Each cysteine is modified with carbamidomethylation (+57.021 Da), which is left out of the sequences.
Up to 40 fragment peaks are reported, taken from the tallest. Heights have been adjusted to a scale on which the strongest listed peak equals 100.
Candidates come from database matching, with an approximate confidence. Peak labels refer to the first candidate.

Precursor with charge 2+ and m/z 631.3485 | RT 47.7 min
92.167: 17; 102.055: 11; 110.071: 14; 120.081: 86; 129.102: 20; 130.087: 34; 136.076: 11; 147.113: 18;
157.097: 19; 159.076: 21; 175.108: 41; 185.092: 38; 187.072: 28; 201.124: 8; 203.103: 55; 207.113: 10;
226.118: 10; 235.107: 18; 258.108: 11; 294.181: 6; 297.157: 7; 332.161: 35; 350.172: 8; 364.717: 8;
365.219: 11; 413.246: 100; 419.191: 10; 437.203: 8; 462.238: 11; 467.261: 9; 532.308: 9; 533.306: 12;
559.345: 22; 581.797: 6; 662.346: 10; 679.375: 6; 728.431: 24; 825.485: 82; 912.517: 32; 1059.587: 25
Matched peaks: y1 147.113, y6 532.308, y8 728.431, y8²⁺ 364.717, y9 825.485, y9²⁺ 413.246, y10 912.517, y11 1059.587, b2 203.103, b3 350.172, b4 437.203, y1-H2O 129.102, y1-NH3 130.087, y2-NH3 201.124, b2-H2O 185.092, b3-H2O 332.161, b4-H2O 419.191, a2 175.108, internal-FS-CO 207.113, internal-FS 235.107, internal-PPV 294.181, internal-PPVA 365.219, Imm-F 120.081
Best hit: TTFSPPVAAATAK
Confidence: near certain
Mods: none
Molecular formula: C57H92N14O18
Error: +8.7 ppm
Explained intensity: 75%
Protein match: Rap1 GTPase-activating protein 2 (Rap1gap2, Q5SVL6)
Protein positions: 522-534
Protein's organism: Mus musculus

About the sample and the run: The sample derives from Mus musculus. Protease used: trypsin. Data were collected with HCD fragmentation on Q Exactive.